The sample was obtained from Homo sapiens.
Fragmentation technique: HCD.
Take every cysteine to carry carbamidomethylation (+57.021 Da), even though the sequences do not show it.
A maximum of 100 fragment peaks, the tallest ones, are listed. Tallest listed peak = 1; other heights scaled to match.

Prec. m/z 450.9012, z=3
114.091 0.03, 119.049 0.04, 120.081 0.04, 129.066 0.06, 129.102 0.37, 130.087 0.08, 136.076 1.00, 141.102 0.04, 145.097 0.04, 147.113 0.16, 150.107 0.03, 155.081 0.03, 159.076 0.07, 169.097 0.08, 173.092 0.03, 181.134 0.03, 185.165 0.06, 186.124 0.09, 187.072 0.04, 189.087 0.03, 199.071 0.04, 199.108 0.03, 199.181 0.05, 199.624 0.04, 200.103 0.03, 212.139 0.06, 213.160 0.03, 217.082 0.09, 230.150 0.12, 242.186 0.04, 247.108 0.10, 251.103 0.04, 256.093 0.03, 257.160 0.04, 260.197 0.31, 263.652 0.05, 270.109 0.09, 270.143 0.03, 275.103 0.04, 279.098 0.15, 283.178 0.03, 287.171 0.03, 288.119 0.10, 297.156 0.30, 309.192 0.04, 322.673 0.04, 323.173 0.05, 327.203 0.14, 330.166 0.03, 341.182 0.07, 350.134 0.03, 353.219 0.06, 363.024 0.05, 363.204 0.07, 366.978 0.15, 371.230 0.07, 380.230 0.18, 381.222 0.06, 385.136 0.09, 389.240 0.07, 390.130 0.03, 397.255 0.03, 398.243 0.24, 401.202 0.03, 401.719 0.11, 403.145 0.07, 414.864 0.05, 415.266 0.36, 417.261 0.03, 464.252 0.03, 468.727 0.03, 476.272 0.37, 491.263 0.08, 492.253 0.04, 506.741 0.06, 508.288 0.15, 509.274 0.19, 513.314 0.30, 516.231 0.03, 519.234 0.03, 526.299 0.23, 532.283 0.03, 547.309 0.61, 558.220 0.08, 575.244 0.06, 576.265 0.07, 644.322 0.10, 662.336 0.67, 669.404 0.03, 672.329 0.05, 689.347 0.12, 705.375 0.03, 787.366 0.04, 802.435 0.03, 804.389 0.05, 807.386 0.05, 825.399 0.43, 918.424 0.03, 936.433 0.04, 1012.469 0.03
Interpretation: KTPAQYDASELK
Assignment confidence: 0.99
Other possibilities: none found
Modifications: none
Formula: C59H95N15O21
Calculated mass: 1349.6827 Da
Backbone bonds with an ion: 10 of 11
Neutral mass: 1349.682 Da
Stretches of unproven order: K1-T2
Fragment matches: 129.102 y1-H2O, 130.087 y1-NH3, 136.076 imm Y, 141.102 internal PA-CO, 147.113 y1, 159.076 internal AS, 169.097 internal PA, 187.072 internal DA, 189.087 internal SE-CO, 199.071 internal SE-H2O, 199.108 internal TP, 199.624 b4(2+), 200.103 internal AQ, 212.139 b2-H2O, 217.082 internal SE, 230.150 b2, 242.186 y2-H2O, 251.103 internal YD-CO, 260.197 y2, 263.652 b5(2+), 270.109 internal ASE-H2O, 270.143 internal TPA, 279.098 internal YD, 288.119 internal ASE, 297.156 internal PAQ, 309.192 b3-H2O, 327.203 b3, 330.166 internal SEL, 350.134 internal YDA, 371.230 y3-H2O, 380.230 b4-H2O, 389.240 y3, 398.243 b4, 401.202 internal ASEL, 403.145 internal DASE, 476.272 y4, 508.288 b5-H2O, 509.274 b5-NH3, 526.299 b5, 547.309 y5, 575.244 internal PAQYD, 644.322 y6-H2O, 662.336 y6, 787.366 b7-NH3, 804.389 b7, 807.386 y7-H2O, 825.399 y7, 936.433 y8-NH3